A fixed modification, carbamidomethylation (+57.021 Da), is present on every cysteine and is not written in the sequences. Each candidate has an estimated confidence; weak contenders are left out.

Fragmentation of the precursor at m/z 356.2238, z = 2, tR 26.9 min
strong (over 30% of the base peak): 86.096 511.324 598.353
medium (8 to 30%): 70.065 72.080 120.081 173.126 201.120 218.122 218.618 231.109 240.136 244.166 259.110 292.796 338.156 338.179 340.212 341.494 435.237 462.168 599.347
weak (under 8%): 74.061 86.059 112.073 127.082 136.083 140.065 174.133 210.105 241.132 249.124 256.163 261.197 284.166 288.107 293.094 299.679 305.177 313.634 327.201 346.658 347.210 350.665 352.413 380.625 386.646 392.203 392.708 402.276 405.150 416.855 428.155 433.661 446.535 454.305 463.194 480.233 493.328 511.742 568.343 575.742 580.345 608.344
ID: LSGPIPK
Reliability: more likely than not
Close rivals: none found
Assignments: y2 = 244.166; y4 = 454.305; y5 = 511.324; y5^2+ = 256.163; y6 = 598.353; y6^2+ = 299.679; b2 = 201.120; y6-18 = 580.345; b3-18 = 240.136; a2 = 173.126; imm. P = 70.065; imm. L/I = 86.096

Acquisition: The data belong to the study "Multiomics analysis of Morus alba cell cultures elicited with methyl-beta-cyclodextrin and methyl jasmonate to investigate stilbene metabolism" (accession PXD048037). The sample is from Morus alba. Sample conditions: material: suspension culture cells; extract: total protein, phenol extraction, tryptic digest. The peptides result from digestion with trypsin. Which instrument and fragmentation? 6550 iFunnel Q-TOF LC/MS and CID.